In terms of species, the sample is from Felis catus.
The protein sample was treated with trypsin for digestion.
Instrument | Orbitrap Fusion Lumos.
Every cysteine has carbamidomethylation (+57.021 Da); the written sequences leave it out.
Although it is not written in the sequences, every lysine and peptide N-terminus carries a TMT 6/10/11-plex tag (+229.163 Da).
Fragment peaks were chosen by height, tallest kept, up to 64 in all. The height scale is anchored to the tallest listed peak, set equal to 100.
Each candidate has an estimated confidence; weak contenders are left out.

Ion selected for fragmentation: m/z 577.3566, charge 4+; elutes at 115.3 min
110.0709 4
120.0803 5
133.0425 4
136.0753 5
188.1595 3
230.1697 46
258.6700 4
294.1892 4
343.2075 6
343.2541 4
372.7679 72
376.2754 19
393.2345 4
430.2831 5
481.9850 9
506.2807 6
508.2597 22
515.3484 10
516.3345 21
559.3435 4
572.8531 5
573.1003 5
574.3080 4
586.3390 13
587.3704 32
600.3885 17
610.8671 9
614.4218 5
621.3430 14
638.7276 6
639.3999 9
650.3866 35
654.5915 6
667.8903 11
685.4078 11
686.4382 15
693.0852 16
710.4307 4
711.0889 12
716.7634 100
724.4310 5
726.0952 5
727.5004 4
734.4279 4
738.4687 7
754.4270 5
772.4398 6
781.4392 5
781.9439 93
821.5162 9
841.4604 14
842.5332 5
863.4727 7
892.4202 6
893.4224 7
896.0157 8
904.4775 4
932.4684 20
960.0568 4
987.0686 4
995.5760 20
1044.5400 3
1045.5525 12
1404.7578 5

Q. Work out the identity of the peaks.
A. {"imm. Y": 136.0753, "tag ion": 230.1697, "y4++": 372.7679, "y1": 376.2754, "b1": 393.2345, "y5++": 430.2831, "y8+++": 481.9850, "b2": 508.2597, "y2-NH3": 515.3484, "prec-H2O++++": 572.8531, "prec-NH3++++": 573.1003, "y11+++": 600.3885, "b6++": 610.8671, "y3-NH3": 614.4218, "b3": 621.3430, "y12+++": 638.7276, "b7++": 667.8903, "b8++": 724.4310, "y4-NH3": 727.5004, "b4": 734.4279, "b9++": 781.9439, "y5-NH3": 842.5332, "b5": 863.4727}

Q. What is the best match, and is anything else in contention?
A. YDLLEKNIDIVRK (confident, 99%)

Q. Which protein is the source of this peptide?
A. Aconitate hydratase, mitochondrial (ACO2, A0ABI8ADN6), residues 52 to 64.